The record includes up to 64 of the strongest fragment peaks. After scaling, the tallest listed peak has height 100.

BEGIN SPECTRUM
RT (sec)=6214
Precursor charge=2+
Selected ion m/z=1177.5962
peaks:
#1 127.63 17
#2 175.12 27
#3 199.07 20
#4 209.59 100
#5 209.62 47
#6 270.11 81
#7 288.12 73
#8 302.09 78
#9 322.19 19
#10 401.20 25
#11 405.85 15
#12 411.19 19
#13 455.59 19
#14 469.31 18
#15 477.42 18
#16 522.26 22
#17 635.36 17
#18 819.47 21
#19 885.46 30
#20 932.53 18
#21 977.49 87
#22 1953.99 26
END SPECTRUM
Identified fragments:
| m/z | ion |
|---|---|
| 175.12 | y_1 |
| 199.07 | b_2-H2O |
| 270.11 | b_3-H2O |
| 288.12 | b_3 |
| 322.19 | y_2 |
| 401.20 | b_4 |
| 411.19 | int(PSPE) |
| 522.26 | y_4 |
| 635.36 | y_5 |
| 819.47 | y_7 |
| 885.46 | y_15++ |
| 977.49 | y_17++ |
| 1953.99 | y_17 |
Sequences that fit:
#1 DTALPSPEWSSNHIALLAEFR (good)
Mods: none
Formula: C106H160N28O33
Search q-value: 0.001
Protein match: Carbon catabolite repressor protein 4 homolog 2 (CCR4-2, Q9M2F8)
Position in protein: 575-595

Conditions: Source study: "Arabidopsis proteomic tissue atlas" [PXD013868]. The sample was sourced from Arabidopsis thaliana. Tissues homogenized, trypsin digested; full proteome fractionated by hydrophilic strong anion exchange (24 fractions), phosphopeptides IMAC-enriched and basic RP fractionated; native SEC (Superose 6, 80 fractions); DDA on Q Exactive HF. The sample: strain: Columbia-0; genotype: wild type. Digestion was done with trypsin. The mass spectrometer used was Q Exactive HF, with HCD as the fragmentation method.